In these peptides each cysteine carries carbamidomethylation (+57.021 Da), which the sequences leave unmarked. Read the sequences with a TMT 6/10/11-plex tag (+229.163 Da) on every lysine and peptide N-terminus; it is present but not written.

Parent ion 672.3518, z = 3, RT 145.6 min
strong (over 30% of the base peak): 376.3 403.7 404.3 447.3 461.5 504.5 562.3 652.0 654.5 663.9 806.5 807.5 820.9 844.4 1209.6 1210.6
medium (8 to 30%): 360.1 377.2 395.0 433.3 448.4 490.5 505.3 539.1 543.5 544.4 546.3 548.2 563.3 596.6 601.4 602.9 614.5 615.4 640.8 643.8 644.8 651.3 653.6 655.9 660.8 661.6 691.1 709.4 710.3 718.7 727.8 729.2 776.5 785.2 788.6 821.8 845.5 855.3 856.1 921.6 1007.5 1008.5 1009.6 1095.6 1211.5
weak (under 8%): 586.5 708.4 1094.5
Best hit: VTIADDYSDPFDAK (99%)
Modifications: only the fixed ones
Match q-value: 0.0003
From protein: SH2 domain-containing adapter protein B (SHB, Q15464)
Organism: Homo sapiens
Neutral mass: 2014.034 Da
Explained peaks:
mz,ion
376.3,y1
447.3,y2
562.3,y3
709.4,y4
806.5,y5
403.7,y5²⁺
921.6,y6
461.5,y6²⁺
1008.5,y7
643.8,y9²⁺
543.5,b3
614.5,b4
844.4,b6
1007.5,b7
504.5,b7²⁺
1094.5,b8
1209.6,b9
820.9,b13²⁺
727.8,b11²⁺ or y11-H2O²⁺
377.2,y1 isotope
448.4,y2 isotope
807.5,y5 isotope
1009.6,y7 isotope

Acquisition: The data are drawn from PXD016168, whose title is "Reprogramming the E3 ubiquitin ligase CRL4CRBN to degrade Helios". Species sampled: Homo sapiens. Sample details: run type: fraction series; strain: Jurkat; material: cells; health: T-cell acute lymphoblastic leukemia cell line; time: 4 hours; tmt channels: vehicle (DMSO) x3, ALV1 1 µM, ALV2 1 µM; fraction: 7. Enzyme: trypsin. Which instrument and fragmentation? Orbitrap Fusion Lumos and CID. Fragment m/z values are accurate only to about 0.5.